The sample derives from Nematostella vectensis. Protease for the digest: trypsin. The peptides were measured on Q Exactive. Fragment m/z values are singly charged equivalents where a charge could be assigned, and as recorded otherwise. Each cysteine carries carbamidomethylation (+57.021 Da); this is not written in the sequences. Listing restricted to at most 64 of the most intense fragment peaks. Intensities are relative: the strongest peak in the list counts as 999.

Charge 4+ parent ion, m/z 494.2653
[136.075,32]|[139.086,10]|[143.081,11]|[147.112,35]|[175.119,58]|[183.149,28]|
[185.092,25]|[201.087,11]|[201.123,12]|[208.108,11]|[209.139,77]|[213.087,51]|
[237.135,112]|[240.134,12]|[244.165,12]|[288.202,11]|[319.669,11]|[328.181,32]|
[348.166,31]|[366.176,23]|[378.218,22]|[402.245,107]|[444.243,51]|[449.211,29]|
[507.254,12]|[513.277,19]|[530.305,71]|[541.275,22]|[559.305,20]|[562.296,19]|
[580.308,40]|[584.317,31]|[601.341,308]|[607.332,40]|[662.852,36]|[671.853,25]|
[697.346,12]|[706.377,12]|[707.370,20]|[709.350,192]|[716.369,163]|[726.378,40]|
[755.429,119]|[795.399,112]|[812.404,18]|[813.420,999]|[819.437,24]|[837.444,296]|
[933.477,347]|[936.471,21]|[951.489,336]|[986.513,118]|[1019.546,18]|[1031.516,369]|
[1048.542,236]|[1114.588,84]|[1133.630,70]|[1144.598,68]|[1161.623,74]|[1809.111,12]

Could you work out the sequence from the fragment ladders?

From precursor m/z 494.2653 and charge 4+, the neutral mass comes to 1973.032 Da.

With water plus a proton (19.018) as the starting point, the y ladder from the C-terminus reads:
y1 175.119: +156.101 = R
y2 288.202: +113.083 = L/I
y3 402.245: +114.043 = N
y4 530.305: +128.060 = Q
y5 601.341: +71.036 = A
y6 716.369: +115.028 = D
y7 813.420: +97.051 = P
From the final y ion to the full peptide (MH+): 1160.62 = a gap that this step does not resolve

In the b series, reading runs from the N-terminus and begins at a proton (1.007):
b2 237.135: +236.128 = a gap, perhaps H + V
b3 366.176: +129.041 = E
b5 580.308: +214.132 = a gap, perhaps L/I + T
b6 709.350: +129.042 = E
b7 837.444: +128.094 = K
b8 951.489: +114.045 = N
b9 1048.542: +97.053 = P
b10 1161.623: +113.081 = L/I

What the steps support is (236.128 Da)E(214.132 Da)EKNPLPDAQNLR; they leave the rest open. Mass does not tell L from I, so L stands for either.

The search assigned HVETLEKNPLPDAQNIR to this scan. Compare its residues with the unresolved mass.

HV weighs 236.127, for the gap of 236.128.
TL weighs 214.132, for the gap of 214.132.
Its calculated mass is 1973.033 Da, and the precursor gives 1973.032.

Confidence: confident
Fragment matches: 175.12 y1+; 288.20 y2+; 402.25 y3+; 530.31 y4+; 601.34 y5+; 716.37 y6+; 813.42 y7+; 237.14 b2+; 366.18 b3+; 580.31 b5+; 709.35 b6+; 837.44 b7+; 951.49 b8+; 1048.54 b9+; 1161.62 b10+; 513.28 y4-NH3+; 584.32 y5-NH3+; 348.17 b3-H2O+; 449.21 b4-H2O+; 562.30 b5-H2O+; 819.44 b7-H2O+; 933.48 b8-H2O+; 1031.52 b9-NH3+; 1144.60 b10-NH3+; 209.14 a2+; 1133.63 a10+; 185.09 int(PD-CO); 213.09 int(PD)